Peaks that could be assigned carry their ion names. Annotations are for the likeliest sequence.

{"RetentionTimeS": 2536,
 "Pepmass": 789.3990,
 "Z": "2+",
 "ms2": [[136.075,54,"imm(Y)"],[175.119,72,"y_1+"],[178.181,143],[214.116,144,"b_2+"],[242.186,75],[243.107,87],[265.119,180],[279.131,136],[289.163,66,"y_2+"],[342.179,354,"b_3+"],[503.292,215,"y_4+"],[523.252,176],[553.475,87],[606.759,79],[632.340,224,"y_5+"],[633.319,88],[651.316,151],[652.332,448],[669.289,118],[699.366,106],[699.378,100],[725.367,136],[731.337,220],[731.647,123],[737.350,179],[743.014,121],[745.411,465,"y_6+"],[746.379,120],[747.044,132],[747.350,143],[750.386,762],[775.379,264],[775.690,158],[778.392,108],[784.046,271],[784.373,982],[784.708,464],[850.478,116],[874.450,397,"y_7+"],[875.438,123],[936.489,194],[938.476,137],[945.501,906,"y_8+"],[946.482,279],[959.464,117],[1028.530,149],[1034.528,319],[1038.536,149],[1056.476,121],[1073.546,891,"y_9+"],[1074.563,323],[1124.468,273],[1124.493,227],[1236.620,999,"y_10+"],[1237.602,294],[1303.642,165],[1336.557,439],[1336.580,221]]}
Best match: VNQYQAEIETLNR (very high, 99%)
PTMs: none
Monoisotopic mass: 1576.7845 Da
Share of listed intensity explained: 33%
Cleavages seen: 10 of 12
Source protein: Tumor suppressor protein 101 (TSG101, Q9VVA7)
Taxon: Drosophila melanogaster
Observed mass: 1576.783 Da
Order taken from the database: V1-N2, T10-L11

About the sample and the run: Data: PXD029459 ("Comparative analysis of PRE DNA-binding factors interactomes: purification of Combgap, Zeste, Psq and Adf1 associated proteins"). Sample species: Drosophila melanogaster. Sample details: strain: S2 cells; material: nuclear extract; extract: immunoprecipitation eluate. Peptides were produced with trypsin as the protease. Source instrument: Orbitrap Fusion Lumos.